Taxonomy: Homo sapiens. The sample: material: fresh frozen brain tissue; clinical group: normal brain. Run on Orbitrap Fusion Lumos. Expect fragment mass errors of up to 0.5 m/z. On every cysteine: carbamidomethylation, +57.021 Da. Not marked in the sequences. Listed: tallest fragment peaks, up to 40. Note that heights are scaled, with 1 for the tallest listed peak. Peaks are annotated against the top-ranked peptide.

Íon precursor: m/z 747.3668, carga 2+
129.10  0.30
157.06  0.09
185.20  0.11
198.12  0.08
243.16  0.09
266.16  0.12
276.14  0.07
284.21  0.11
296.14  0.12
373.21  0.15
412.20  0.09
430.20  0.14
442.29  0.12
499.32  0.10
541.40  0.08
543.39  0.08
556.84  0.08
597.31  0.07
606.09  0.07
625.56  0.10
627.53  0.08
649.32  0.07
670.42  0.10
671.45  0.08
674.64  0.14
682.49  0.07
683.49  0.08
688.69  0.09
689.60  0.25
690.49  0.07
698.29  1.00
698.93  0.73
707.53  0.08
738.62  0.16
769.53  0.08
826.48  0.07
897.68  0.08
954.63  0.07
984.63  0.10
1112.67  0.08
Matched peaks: nothing assigned
Rank 1: not identified